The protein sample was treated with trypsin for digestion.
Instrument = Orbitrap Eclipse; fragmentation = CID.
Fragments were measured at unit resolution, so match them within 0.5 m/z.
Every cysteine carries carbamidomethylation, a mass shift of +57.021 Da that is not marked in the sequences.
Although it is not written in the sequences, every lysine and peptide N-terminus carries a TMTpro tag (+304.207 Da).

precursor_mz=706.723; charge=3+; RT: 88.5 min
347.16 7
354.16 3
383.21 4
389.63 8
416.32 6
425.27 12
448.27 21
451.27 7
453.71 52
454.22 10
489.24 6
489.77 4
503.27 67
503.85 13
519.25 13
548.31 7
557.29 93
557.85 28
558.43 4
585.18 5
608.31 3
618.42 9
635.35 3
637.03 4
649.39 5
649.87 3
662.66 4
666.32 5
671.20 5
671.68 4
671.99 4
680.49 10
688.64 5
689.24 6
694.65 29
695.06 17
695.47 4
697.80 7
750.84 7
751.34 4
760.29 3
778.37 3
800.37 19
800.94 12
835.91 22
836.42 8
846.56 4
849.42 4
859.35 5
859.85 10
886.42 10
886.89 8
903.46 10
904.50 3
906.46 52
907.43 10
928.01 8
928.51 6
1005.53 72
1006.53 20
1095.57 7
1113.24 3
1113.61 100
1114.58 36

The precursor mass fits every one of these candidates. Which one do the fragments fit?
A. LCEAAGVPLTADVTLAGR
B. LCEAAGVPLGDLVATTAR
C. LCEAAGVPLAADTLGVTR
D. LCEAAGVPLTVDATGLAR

Answer: B (LCEAAGVPLGDLVATTAR). In terms of matched b and y ions, the counts are 10 for A, 14 for B, 10 for C and 10 for D.

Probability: 0.99
Assignments:
347.16 → y3
448.27 → y4
519.25 → y5
618.42 → y6
846.56 → y8
903.46 → y9
1113.61 → y11
557.29 → y11 2+
635.35 → y13 2+
778.37 → b4
849.42 → b5
425.27 → b5 2+
906.46 → b6
453.71 → b6 2+
1005.53 → b7
503.27 → b7 2+
608.31 → b9 2+
637.03 → b10 2+
694.65 → b11 2+
800.37 → b13 2+
835.91 → b14 2+
1095.57 → y11-H2O
928.01 → b16-H2O 2+
886.42 → b15 2+ or y9-NH3
904.50 → y9 13C
907.43 → b6 13C
1006.53 → b7 13C
1114.58 → y11 13C